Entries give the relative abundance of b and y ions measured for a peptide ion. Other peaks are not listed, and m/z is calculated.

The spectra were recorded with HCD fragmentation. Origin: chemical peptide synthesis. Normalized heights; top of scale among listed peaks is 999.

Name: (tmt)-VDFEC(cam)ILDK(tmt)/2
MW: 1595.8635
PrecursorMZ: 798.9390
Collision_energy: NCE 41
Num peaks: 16
329.239 300 b1+
376.276 999 y1+
444.266 909 b2+
491.303 260 y2+
591.334 180 b3+
604.387 300 y3+
717.471 100 y4+
720.377 320 b4+
877.501 150 y5+
880.407 470 b5+
993.491 190 b6+
1006.544 80 y6+
1106.575 100 b7+
1153.612 90 y7+
1221.602 220 b8+
1268.639 100 y8+

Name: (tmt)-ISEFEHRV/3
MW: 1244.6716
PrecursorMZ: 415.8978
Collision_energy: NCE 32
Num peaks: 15
118.086 20 y1+
206.127 230 y3++
270.648 30 y4++
274.187 140 y2+
343.254 340 b1+
344.182 70 y5++
411.246 919 y3+
430.286 549 b2+
540.289 460 y4+
559.329 999 b3+
687.357 200 y5+
706.397 210 b4+
816.400 30 y6+
835.440 50 b5+
903.432 20 y7+

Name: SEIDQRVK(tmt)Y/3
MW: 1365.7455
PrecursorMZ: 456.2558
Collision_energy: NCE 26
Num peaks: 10
182.081 70 y1+
217.082 180 b2+
397.758 20 y4++
461.787 420 y5++
519.301 360 y6++
539.339 40 y2+
575.843 999 y7++
593.343 30 b8++
638.407 10 y3+
640.364 80 y8++

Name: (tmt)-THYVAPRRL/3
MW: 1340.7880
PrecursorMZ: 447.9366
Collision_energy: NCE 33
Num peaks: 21
132.102 50 y1+
234.642 150 b2++
271.182 40 y4++
288.203 30 y2+
306.701 60 y5++
316.174 470 b3++
331.218 90 b1+
356.235 40 y6++
365.708 210 b4++
401.226 80 b5++
437.767 50 y7++
449.753 50 b6++
468.277 999 b2+
506.296 120 y8++
527.803 50 b7++
541.357 50 y4+
612.394 70 y5+
631.340 230 b3+
711.462 60 y6+
730.409 30 b4+
801.446 20 b5+

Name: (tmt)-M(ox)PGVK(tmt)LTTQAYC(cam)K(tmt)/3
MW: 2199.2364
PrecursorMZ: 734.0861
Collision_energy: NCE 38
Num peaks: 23
268.657 20 y2++
350.189 20 y3++
376.276 509 y1+
377.206 519 b1+
494.307 60 b5++
531.280 20 b3+
536.306 559 y2+
550.849 60 b6++
601.373 60 b7++
630.348 40 b4+
651.896 50 b8++
699.370 430 y3+
715.926 50 b9++
751.444 50 b10++
770.407 400 y4+
785.955 130 y9++
835.489 140 y10++
864.000 50 y11++
898.465 180 y5+
912.526 999 y12++
999.513 210 y6+
1100.561 190 y7+
1213.645 100 y8+

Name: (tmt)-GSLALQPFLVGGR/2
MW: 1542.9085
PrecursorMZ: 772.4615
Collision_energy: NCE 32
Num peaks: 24
175.119 140 y1+
232.140 30 y2+
287.192 120 b1+
289.162 140 y3+
374.224 210 b2+
388.230 90 y4+
487.308 270 b3+
501.314 50 y5+
558.345 450 b4+
648.383 30 y6+
671.429 430 b5+
745.436 559 y7+
799.488 999 b6+
873.494 220 y8+
896.540 10 b7+
986.578 230 y9+
1043.609 140 b8+
1057.615 270 y10+
1156.693 120 b9+
1170.699 120 y11+
1255.761 70 b10+
1257.731 100 y12+
1312.783 20 b11+
1369.804 70 b12+

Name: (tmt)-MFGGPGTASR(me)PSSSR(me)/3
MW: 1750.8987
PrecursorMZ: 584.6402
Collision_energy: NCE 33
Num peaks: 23
189.135 480 y1+
274.145 190 y5++
361.211 380 b1+
363.199 20 y3+
402.720 40 y7++
438.238 40 y8++
450.231 70 y4+
488.762 30 y9++
508.279 150 b2+
547.283 999 y5+
565.301 120 b3+
565.799 80 y11++
594.310 130 y12++
603.319 270 b10++
622.322 440 b4+
622.821 390 y13++
696.355 759 y14++
738.877 90 b13++
776.396 130 b6+
782.393 330 b14++
877.444 80 b7+
948.481 70 b8+
1035.513 80 b9+

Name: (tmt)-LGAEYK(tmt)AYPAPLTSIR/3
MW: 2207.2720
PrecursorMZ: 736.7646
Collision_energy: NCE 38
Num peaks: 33
175.119 929 y1+
288.203 120 y2+
295.187 30 y5++
343.254 470 b1+
343.713 50 y6++
375.235 110 y3+
379.232 80 y7++
400.276 220 b2+
471.313 210 b3+
476.283 110 y4+
560.842 569 b6++
589.367 50 y5+
596.361 919 b7++
600.355 350 b4+
677.892 999 b8++
686.420 300 y6+
723.438 90 y11++
726.419 90 b9++
757.457 120 y7+
761.937 559 b10++
763.419 140 b5+
804.969 150 y12++
854.509 799 y8+
867.006 90 b12++
869.490 50 y13++
905.009 50 y14++
917.529 40 b13++
933.520 200 y15++
961.045 30 b14++
1017.573 290 y9+
1088.610 190 y10+
1191.714 30 b7+
1354.777 20 b8+

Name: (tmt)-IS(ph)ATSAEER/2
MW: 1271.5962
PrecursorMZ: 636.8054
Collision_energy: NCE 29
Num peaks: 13
175.119 519 y1+
304.162 999 y2+
343.254 260 b1+
433.204 20 y3+
504.241 80 y4+
510.253 140 b2+
581.290 40 b3+
591.273 110 y5+
763.358 370 y7+
840.407 30 b6+
930.356 40 y8+
969.449 230 b7+
1098.492 70 b8+

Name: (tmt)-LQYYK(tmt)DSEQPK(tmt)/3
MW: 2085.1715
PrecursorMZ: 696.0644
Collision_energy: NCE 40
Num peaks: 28
237.168 10 y2++
343.254 400 b1+
376.276 220 y1+
471.313 410 b2+
473.328 999 y2+
577.852 40 b5++
601.387 100 y3+
634.376 220 b3+
635.366 380 b6++
645.377 40 y7++
678.882 40 b7++
726.909 60 y8++
730.430 80 y4+
743.403 140 b8++
797.440 130 b4+
807.432 130 b9++
808.440 110 y9++
817.462 280 y5+
855.959 20 b10++
872.470 80 y10++
932.489 140 y6+
1269.724 50 b6+
1289.747 20 y7+
1356.756 20 b7+
1452.810 20 y8+
1485.799 30 b8+
1613.858 20 b9+
1615.873 20 y9+

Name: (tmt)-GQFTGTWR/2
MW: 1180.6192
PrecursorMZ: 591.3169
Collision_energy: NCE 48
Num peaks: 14
175.119 999 y1+
260.137 200 y4++
287.192 400 b1+
361.198 110 y2+
415.250 809 b2+
462.246 60 y3+
519.267 110 y4+
562.319 310 b3+
620.315 80 y5+
663.366 180 b4+
720.388 220 b5+
767.383 40 y6+
821.435 50 b6+
895.442 10 y7+